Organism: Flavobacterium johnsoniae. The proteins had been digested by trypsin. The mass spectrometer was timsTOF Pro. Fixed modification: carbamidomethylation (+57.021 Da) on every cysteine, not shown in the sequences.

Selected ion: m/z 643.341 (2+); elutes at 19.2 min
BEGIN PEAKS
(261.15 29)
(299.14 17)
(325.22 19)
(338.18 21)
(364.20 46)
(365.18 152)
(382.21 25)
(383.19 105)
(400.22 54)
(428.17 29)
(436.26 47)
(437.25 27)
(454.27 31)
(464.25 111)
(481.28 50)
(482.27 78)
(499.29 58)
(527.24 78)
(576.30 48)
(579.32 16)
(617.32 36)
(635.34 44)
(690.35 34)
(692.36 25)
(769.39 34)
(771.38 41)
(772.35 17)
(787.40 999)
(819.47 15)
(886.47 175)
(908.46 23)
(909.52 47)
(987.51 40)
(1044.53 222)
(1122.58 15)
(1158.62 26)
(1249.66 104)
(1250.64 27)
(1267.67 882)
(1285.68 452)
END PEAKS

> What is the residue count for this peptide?
It contains 12 residues.

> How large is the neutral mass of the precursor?
It is 1284.667 Da, since (m/z − 1.00728) × 2 gives that value.

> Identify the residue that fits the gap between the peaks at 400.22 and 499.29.
A difference of 99.07 is observed; it matches valine (V), residue mass 99.07.

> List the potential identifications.
QLGTVPNSEVNK
Posterior probability: 99%
Alternatives: none close

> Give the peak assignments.
261.15: y2, 576.30: y5, 690.35: y6, 787.40: y7, 886.47: y8, 987.51: y9, 1044.53: y10, 400.22: b4, 499.29: b5, 769.39: y7-H2O, 382.21: b4-H2O, 383.19: b4-NH3, 481.28: b5-H2O, 1285.68: prec, 428.17: int. PNSE, 527.24: int. PNSEV

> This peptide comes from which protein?
TonB-linked outer membrane protein, SusC/RagA family (SAMN05444388_11434, A0A1M5UKU0), residues 370 to 381.